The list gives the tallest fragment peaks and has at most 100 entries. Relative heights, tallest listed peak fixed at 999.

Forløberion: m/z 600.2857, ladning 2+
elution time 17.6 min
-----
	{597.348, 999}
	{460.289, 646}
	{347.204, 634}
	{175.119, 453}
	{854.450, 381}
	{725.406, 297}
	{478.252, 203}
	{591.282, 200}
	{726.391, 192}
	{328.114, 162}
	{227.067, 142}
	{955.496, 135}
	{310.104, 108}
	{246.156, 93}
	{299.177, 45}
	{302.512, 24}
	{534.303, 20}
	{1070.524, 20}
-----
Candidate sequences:
#1 EN[Deamidated]TQ[Deamidated]QHITAR [65%]
#2 EN[Deamidated]TQQ[Deamidated]HITAR [35%]
The fragments leave the site open.
From protein: Cathepsin G (CTSG, P08311)
Position in protein: 83-92
Species: Homo sapiens
Observed mass: 1198.557 Da
Fragment annotation (best match): 175.12: y1; 246.16: y2; 347.20: y3; 460.29: y4; 597.35: y5; 299.18: y5++; 725.41: y6; 854.45: y7; 955.50: y8; 478.25: y8++; 1070.52: y9; 227.07: b2-H2O; 328.11: b3-H2O; 591.28: prec-H2O++

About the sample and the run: The sample analysed here came from Homo sapiens. Conditions of this sample: material: dental calculus (ancient). The protein sample was treated with trypsin for digestion. MS/MS acquired on Q Exactive HF.